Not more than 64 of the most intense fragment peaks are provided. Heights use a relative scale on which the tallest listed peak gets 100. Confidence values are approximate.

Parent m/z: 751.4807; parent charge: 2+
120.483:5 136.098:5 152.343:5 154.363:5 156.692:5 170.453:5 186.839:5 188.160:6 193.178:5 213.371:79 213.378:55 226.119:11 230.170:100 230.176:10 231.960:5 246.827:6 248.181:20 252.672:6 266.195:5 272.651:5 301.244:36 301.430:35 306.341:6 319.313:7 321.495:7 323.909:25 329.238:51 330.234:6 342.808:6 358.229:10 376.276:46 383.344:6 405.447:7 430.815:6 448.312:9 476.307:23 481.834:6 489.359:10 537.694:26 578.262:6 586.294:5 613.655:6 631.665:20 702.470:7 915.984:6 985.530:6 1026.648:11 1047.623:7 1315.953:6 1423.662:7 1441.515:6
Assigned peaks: y1 +K[+229.1629] 376.276 | y2 +I 489.359 | y4 +NV 702.470 | y7 +PQV 1026.648 | b1 +[+229.1629]-V 329.238 | b2 +F 476.307 | a1 301.244 | a2 448.312 | tag ion 230.170
Candidate peptides:
1) [+229.1629]-VFPQVNVIK[+229.1629]	95%
Cleavages seen: 5 of 8 | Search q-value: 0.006 | Protein match: Alpha-N-acetylglucosaminidase (Naglu, O88325) | Residues the ladder does not order: P3-V5, N6-V7

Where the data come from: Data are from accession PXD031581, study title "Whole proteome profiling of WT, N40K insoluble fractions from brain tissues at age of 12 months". Species: Mus musculus. Experimental condition: run type: fraction series; material: hippocampus; time: 12 months of age; extract: RIPA-insoluble fraction (8 M urea, 2% SDS); tmt mix: wild type and N40K transgenic; fraction: 35. enzyme=trypsin. Peptides were fragmented with HCD and the spectra were recorded on Q Exactive HF.